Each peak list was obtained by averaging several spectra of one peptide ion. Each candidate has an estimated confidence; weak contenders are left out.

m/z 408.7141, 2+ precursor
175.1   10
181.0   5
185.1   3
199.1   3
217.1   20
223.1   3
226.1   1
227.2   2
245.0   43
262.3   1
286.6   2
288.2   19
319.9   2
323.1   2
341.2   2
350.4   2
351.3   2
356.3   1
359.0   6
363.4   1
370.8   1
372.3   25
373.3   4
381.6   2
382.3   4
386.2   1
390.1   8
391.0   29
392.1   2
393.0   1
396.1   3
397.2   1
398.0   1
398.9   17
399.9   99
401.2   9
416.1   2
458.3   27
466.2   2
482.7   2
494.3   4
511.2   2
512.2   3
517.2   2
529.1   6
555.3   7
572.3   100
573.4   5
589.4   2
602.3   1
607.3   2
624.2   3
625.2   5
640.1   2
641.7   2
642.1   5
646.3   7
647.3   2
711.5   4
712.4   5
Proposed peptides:
#1 DENGLLR 60%
#2 DENGILR 40%
These differ only by I and L, which have the same mass.
Assigned peaks, assuming the first:
- 175.1: y1+
- 288.2: y2+
- 401.2: y3+
- 458.3: y4+
- 572.3: y5+
- 245.0: b2+
- 359.0: b3+
- 529.1: b5+
- 642.1: b6+
- 555.3: y5-NH3+
- 398.9: b4-NH3+
- 512.2: b5-NH3+
- 624.2: b6-H2O+
- 625.2: b6-NH3+
- 217.1: a2+
- 399.9: p-H2O++
- 573.4: y5+ 13C

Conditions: The origin of the sample is Schizosaccharomyces pombe. Tandem mass spectra were obtained by CID. Expect fragment mass errors of up to 0.5 m/z.